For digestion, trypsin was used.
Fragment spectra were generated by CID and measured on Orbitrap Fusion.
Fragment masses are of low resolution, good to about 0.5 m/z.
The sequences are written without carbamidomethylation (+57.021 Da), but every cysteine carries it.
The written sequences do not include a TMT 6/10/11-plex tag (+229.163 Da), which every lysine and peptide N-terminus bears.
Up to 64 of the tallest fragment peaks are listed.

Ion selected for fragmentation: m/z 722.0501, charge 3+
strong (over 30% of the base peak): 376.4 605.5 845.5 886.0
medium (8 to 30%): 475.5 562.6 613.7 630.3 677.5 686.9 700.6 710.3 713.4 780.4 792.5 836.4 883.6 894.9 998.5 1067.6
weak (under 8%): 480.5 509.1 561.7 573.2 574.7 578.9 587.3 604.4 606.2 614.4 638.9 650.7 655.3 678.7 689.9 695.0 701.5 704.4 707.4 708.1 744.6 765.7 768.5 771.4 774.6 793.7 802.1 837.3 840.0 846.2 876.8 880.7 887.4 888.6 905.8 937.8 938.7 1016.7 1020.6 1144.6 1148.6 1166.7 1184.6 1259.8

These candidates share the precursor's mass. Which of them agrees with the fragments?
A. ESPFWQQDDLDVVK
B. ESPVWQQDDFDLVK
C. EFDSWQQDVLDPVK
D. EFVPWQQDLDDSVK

D: EFVPWQQDLDDSVK. Per candidate, the matched b and y ions number 6 for A, 3 for B, 3 for C and 16 for D.

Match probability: 99%
Annotation:
y1	376.4
y2	475.5
y3	562.6
b3	605.5
y9^2+	638.9
y4	677.5
b9^2+	686.9
b10^2+	744.6
y5-H2O	774.6
y11^2+	780.4
y5	792.5
y5 M+1	793.7
b11^2+	802.1
b12-H2O^2+	836.4
b12^2+	845.5
b13-H2O^2+	886.0
b6-H2O	998.5
b6	1016.7
y7	1020.6
b7	1144.6
y8	1148.6